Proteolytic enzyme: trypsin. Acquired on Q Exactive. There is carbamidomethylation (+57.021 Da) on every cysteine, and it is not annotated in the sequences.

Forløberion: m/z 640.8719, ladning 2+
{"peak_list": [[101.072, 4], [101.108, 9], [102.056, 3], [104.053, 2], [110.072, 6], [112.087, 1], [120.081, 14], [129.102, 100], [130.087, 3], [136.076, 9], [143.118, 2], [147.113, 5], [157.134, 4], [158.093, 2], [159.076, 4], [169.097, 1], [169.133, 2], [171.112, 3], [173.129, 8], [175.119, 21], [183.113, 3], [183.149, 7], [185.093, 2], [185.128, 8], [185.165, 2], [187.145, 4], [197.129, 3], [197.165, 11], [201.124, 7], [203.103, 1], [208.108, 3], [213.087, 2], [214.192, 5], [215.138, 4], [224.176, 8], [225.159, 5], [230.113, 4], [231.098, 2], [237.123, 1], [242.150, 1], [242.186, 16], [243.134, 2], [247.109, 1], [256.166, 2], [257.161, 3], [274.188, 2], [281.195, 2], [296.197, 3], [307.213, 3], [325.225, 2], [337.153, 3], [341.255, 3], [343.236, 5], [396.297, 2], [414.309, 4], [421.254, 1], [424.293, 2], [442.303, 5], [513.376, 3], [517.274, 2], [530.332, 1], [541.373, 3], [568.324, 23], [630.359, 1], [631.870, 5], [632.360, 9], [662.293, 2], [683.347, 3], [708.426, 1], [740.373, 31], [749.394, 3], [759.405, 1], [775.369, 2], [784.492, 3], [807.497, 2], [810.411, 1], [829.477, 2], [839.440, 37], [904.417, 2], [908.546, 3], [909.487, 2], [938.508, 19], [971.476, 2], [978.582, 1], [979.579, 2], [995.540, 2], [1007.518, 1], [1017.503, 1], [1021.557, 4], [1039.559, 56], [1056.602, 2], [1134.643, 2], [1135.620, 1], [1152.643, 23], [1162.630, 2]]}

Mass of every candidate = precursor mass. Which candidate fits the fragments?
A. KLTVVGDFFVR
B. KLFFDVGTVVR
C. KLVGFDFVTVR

It is A, KLTVVGDFFVR.

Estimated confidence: high, 99%
Matched peaks:
- y1, 175.119
- y2, 274.188
- y3, 421.254
- y4, 568.324
- y5, 683.347
- y6, 740.373
- y7, 839.440
- y8, 938.508
- y9, 1039.559
- y10, 1152.643
- b2, 242.186
- b3, 343.236
- b4, 442.303
- b5, 541.373
- y1-NH3, 158.093
- y2-NH3, 257.161
- y9-H2O, 1021.557
- y10-NH3, 1135.620
- b2-H2O, 224.176
- b2-NH3, 225.159
- b3-H2O, 325.225
- b4-H2O, 424.293
- a1, 101.108
- a2, 214.192
- a4, 414.309
- a5, 513.376
- prec-H2O++, 631.870
- prec-NH3++, 632.360
- internal TV-CO, 173.129
- internal TV-H2O, 183.113
- internal LT-CO, 187.145
- internal LT-H2O, 197.129
- internal TV, 201.124
- internal LT, 215.138
- internal VVG, 256.166
- immonium R-NH3, 112.087
- immonium F, 120.081